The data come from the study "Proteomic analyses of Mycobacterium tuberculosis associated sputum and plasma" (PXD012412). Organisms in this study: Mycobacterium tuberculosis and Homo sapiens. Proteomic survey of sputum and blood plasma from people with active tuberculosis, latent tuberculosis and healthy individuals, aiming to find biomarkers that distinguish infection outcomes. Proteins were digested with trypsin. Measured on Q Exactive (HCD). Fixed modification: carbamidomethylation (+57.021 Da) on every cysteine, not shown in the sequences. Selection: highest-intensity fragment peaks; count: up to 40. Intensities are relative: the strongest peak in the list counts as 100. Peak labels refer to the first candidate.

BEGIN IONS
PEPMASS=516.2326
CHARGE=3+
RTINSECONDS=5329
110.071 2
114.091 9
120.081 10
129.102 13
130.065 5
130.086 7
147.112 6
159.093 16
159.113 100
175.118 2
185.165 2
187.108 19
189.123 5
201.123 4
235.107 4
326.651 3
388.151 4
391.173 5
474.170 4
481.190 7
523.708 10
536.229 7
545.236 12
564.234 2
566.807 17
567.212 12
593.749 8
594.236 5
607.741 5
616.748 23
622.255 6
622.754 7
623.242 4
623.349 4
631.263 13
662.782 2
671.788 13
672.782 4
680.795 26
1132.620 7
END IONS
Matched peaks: imm. F (120.081), y1-H2O (129.102), y1-NH3 (130.086), y1 (147.112), imm. W (159.093), a2 (159.113), b2 (187.108), b6 (567.212), y10-H2O 2+ (593.749), y10-NH3 2+ (594.236), y11-H2O 2+ (622.255), y11-NH3 2+ (622.754), y11 2+ (631.263), y12-H2O 2+ (671.788), y12 2+ (680.795)
Candidate sequences:
#1 SVVGDALEFGNSWK + a calcium ion in place of two protons (+37.947 Da) (site open): 40%
#2 another sequence or form: 60%